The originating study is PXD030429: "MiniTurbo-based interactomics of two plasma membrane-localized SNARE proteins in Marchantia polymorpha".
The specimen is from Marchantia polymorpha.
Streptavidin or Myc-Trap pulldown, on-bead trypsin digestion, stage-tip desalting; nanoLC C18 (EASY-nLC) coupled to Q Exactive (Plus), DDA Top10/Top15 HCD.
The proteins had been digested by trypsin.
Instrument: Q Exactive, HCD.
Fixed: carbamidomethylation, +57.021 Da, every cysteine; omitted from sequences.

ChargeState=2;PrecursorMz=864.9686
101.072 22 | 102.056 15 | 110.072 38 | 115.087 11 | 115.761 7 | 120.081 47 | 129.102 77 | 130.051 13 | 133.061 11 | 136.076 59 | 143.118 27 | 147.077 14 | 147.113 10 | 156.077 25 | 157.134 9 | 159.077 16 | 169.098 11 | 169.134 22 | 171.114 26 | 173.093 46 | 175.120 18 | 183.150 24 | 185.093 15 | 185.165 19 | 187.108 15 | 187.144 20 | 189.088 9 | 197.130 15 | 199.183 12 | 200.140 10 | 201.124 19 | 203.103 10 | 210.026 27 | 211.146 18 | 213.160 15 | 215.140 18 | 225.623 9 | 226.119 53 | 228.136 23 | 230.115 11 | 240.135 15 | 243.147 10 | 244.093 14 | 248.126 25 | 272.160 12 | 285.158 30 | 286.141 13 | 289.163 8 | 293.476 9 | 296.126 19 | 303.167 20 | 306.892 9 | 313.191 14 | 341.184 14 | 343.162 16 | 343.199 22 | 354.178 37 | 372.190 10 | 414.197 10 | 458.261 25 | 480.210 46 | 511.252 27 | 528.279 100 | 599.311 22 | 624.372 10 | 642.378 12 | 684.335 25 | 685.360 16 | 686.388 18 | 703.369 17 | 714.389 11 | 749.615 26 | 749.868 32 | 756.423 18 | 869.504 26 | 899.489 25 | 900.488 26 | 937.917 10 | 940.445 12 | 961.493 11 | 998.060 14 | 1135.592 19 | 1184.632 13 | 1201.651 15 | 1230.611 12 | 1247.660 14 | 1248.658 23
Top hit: VATEKINIFNAPQQGV
Est. probability: 99%
Modified residues: none
Calculated mass: 1727.9206 Da
Share of listed intensity explained: 26%
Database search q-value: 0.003
Protein: Uncharacterized protein (MARPO_0112s0050, A0A2R6WC40)
Protein positions: 734-749
Peptide ends: one end was not made by the enzyme
Order not shown by the fragments: V1-A2, E4-I6, F9-N10, P12-Q13, Q14-V16
Identified fragments: [(101.072, "immonium Q"), (102.056, "immonium E"), (120.081, "immonium F"), (143.118, "a2"), (171.114, "b2"), (272.160, "b3"), (286.141, "y3-NH3"), (303.167, "y3"), (354.178, "internal PQQ"), (414.197, "y4-NH3"), (511.252, "y5-NH3"), (528.279, "y5"), (599.311, "y6"), (624.372, "b6-H2O"), (642.378, "b6"), (756.423, "b7"), (869.504, "b8"), (1184.632, "b11-NH3"), (1201.651, "b11")]